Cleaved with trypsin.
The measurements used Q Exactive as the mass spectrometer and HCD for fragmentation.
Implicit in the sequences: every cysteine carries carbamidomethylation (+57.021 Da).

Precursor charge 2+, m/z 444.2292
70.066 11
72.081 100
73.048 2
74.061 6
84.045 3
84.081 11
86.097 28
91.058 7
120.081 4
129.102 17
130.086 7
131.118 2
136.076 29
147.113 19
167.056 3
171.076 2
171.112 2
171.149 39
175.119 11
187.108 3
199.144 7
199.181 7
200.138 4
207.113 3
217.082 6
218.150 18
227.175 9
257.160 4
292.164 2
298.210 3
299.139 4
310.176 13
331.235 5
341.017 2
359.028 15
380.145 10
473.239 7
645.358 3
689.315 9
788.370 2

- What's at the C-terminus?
  K = lysine.

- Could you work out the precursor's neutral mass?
  The m/z less the proton mass (1.00728), all multiplied by 2, is 886.444 Da.

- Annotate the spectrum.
  147.11 is y1; 310.18 is y2; 473.24 is y3; 689.32 is y5; 199.14 is b2; 129.10 is y1-H2O; 130.09 is y1-NH3; 292.16 is y2-H2O; 171.15 is a2; 217.08 is internal TD; 380.15 is internal TDY; 72.08 is Imm-V; 74.06 is Imm-T; 84.08 is Imm-K-NH3; 136.08 is Imm-Y

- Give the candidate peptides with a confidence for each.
  VVTDYYK
Certainty: almost certain
Competing matches: none

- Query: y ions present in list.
  y1, y2, y3 and y5.